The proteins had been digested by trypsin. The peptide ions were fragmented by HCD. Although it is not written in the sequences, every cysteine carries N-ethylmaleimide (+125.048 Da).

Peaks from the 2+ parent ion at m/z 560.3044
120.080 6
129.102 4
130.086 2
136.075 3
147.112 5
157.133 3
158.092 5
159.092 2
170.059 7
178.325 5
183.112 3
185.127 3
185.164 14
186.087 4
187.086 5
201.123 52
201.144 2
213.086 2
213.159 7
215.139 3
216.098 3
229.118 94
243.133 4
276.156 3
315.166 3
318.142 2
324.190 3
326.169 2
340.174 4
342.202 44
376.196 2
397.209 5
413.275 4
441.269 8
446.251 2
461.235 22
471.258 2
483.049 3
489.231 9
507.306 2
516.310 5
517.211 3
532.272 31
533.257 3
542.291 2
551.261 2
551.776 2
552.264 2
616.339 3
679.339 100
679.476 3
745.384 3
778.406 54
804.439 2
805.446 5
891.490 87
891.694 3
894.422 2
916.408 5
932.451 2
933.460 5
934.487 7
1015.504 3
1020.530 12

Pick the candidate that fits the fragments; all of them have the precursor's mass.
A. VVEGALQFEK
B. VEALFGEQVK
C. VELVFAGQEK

Option C. b and y ions with a match: 4 for A, 5 for B and 13 for C.

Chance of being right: 0.99
Peaks accounted for: 147.112: y1; 276.156: y2; 461.235: y4; 532.272: y5; 679.339: y6; 340.174: y6++; 778.406: y7; 891.490: y8; 446.251: y8++; 1020.530: y9; 229.118: b2; 342.202: b3; 441.269: b4; 129.102: y1-H2O; 130.086: y1-NH3; 324.190: b3-H2O; 201.123: a2; 413.275: a4; 158.092: int GQ-CO; 185.164: int LV-CO; 186.087: int GQ; 213.159: int LV; 215.139: int EL-CO; 243.133: int EL; 120.080: Imm-F